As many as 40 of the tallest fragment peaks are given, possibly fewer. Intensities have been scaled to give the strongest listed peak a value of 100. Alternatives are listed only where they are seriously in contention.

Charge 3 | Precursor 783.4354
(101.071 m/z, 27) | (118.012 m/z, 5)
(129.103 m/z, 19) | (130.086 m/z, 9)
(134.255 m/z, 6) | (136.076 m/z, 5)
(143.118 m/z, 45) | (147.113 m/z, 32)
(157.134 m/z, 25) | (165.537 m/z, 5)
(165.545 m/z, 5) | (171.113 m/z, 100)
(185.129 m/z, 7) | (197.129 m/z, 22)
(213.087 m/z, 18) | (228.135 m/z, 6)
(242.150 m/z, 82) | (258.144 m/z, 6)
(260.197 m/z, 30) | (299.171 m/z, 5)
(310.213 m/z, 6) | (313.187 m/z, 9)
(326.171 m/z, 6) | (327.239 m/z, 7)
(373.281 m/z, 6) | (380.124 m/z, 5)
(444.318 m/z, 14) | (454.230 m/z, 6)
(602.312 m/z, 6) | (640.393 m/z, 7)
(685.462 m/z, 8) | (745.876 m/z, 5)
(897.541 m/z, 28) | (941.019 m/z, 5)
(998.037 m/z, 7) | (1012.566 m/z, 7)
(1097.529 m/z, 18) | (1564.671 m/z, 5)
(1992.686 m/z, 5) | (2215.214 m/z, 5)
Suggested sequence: VAALNGQRLGLQDDPDLQALLK
Certainty: probable, 90%
PTMs: none
Chemical formula: C102H174N30O33
Calculated monoisotopic mass: 2347.2860 Da
Precursor error: -0.7 ppm
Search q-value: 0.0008
Source protein: Phosphoinositide phospholipase C (Plcd1, G5DDB7)
Residues: 29-50
Organism: Mus musculus
Neutral mass: 2347.284 Da
Order taken from the database: V1-A2, L4-D13, P15-D16, L17-Q18
Annotation:
171.113 b2
242.150 b3
143.118 a2
147.113 y1
260.197 y2
897.541 y8
101.071 imm(Q)
157.134 int(AL-CO)
129.103 y1-H2O
213.087 int(DP)
444.318 y4
313.187 int(LQA)
130.086 y1-NH3
685.462 y6
185.129 int(AL)
1012.566 y9
373.281 y3
228.135 int(LN)
326.171 int(PDL)
454.230 int(PDLQ)
299.171 int(ALN)

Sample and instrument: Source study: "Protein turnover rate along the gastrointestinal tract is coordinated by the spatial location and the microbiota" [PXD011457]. The biological source of the sample is Mus musculus. Sample conditions: fraction: SAX fraction pH 3. Peptides were generated by digestion with trypsin. Fragmentation = HCD.